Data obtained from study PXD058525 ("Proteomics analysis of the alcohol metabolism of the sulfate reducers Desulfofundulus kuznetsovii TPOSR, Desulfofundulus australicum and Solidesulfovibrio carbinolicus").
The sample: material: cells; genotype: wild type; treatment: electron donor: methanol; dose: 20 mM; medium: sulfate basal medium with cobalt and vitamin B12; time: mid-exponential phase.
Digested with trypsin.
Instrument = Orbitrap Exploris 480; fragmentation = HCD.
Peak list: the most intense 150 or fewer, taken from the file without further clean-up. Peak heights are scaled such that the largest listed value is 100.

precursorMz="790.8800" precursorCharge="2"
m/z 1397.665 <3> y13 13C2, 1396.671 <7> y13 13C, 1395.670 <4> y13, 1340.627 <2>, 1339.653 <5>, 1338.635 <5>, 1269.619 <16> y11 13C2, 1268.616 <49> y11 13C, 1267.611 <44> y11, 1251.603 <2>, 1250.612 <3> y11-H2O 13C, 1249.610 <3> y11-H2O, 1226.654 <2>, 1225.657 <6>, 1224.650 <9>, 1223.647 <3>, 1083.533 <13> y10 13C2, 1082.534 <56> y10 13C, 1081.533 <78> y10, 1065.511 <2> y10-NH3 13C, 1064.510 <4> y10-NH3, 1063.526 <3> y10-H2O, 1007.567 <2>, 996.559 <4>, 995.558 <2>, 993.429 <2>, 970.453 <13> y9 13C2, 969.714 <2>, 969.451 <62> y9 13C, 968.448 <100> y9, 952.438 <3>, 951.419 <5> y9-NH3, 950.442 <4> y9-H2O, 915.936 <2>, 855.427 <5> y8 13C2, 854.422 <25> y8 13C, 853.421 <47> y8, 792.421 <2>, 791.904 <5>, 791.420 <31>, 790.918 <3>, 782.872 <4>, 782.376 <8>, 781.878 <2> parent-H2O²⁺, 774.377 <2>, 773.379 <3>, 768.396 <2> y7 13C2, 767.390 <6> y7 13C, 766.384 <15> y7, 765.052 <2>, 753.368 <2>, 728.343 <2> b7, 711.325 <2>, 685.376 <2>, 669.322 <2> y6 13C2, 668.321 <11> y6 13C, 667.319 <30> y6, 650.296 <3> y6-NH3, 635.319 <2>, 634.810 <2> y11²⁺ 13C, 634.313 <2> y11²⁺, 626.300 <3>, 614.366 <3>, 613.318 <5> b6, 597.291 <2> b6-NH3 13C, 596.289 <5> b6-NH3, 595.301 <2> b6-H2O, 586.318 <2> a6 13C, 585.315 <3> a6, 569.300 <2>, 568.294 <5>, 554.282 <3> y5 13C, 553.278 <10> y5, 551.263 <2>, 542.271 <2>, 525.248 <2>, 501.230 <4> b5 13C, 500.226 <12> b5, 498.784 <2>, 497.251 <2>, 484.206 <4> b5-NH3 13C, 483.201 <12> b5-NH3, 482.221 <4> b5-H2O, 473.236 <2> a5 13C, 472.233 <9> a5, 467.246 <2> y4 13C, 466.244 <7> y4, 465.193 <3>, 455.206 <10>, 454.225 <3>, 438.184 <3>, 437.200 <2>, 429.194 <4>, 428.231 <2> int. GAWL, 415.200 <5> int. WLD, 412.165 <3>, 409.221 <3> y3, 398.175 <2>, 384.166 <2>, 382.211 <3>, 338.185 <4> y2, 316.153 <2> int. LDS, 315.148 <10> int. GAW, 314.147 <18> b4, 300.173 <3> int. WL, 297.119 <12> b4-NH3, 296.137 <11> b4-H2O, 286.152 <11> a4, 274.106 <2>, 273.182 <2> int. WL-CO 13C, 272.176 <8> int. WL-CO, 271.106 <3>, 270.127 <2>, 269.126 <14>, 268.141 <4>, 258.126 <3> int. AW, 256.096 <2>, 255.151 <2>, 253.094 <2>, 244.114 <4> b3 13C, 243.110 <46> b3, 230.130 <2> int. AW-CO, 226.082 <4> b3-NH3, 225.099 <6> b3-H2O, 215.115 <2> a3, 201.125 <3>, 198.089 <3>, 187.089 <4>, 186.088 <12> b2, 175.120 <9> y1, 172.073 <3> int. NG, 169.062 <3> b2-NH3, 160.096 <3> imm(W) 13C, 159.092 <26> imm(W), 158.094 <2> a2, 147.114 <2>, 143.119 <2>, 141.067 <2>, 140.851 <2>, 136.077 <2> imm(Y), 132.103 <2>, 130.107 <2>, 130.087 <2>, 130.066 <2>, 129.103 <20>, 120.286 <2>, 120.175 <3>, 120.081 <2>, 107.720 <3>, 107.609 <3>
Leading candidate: ANGAWLDSVNSGAYR (secure)
Modifications: none
Elemental formula: C68H101N21O23
Calculated mass: 1579.7379 Da
Intensity explained: 78%
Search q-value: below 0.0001
Protein: dTDP-glucose 4,6-dehydratase (rfbB, A0A4P6HLP5)
Order taken from the database: A1-N2